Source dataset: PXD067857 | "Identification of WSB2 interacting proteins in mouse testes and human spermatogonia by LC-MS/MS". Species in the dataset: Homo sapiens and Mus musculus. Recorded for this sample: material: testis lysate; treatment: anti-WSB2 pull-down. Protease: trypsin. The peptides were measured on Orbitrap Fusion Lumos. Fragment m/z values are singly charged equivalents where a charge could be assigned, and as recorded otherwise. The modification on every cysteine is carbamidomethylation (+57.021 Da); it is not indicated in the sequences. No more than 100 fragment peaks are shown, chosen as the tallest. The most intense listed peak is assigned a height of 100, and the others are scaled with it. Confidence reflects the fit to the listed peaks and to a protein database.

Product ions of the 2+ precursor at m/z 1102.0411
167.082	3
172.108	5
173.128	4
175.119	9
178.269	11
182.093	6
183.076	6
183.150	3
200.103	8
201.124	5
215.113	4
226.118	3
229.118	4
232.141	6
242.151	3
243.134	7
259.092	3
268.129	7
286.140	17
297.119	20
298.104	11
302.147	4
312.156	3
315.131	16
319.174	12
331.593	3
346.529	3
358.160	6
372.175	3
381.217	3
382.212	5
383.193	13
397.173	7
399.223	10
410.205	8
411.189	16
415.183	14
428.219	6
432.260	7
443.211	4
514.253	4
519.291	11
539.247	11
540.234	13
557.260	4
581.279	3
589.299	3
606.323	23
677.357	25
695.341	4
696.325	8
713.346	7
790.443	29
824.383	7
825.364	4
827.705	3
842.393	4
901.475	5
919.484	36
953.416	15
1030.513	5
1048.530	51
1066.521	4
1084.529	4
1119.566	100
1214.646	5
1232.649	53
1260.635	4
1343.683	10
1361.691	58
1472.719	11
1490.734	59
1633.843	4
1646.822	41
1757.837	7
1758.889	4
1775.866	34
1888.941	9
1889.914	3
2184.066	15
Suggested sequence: QADLEK(+27.99)EELAEELASSLSGR (probable, 90%)
PTMs: formylation on K6
Calculated monoisotopic mass: 2202.0652 Da
Precursor mass error: +1.1 ppm
Share of listed intensity explained: 91%
Backbone bonds with an ion: 18 of 19
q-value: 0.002
Neutral mass: 2202.068 Da
Residues whose order the peaks leave open: Q1-A2
Interpreted peaks: 172.108 [a2] | 173.128 [internal SL-CO] | 175.119 [y1] | 182.093 [b2-H2O] | 183.076 [b2-NH3] | 200.103 [b2] | 201.124 [internal SL] | 215.113 [y2-NH3] | 229.118 [internal DL] | 232.141 [y2] | 243.134 [internal LE] | 259.092 [internal EE] | 268.129 [internal EK(+27.99)-H2O] | 286.140 [internal EK(+27.99)] | 297.119 [b3-H2O] | 298.104 [b3-NH3] | 302.147 [y3-NH3] | 315.131 [b3] | 319.174 [y3] | 358.160 [internal DLE] | 372.175 [internal EEL] | 397.173 [internal EK(+27.99)E-H2O] | 399.223 [internal LEK(+27.99)] | 410.205 [b4-H2O] | 411.189 [b4-NH3] | 415.183 [internal EK(+27.99)E] | 428.219 [b4] | 432.260 [y4] | 443.211 [internal EELA] | 514.253 [internal DLEK(+27.99)] | 519.291 [y5] | 539.247 [b5-H2O] | 540.234 [b5-NH3] | 557.260 [b5] | 589.299 [y6-NH3] | 606.323 [y6] | 677.357 [y7] | 695.341 [b6-H2O] | 696.325 [b6-NH3] | 713.346 [b6] | 790.443 [y8] | 824.383 [b7-H2O] | 825.364 [b7-NH3] | 842.393 [b7] | 901.475 [y9-H2O] | 919.484 [y9] | 953.416 [b8-H2O] | 1030.513 [y10-H2O] | 1048.530 [y10] | 1084.529 [b9] | 1119.566 [y11] | 1214.646 [y12-H2O] | 1232.649 [y12] | 1343.683 [y13-H2O] | 1361.691 [y13] | 1472.719 [y14-H2O] | 1490.734 [y14] | 1646.822 [y15] | 1757.837 [y16-H2O] | 1775.866 [y16] | 1888.941 [y17]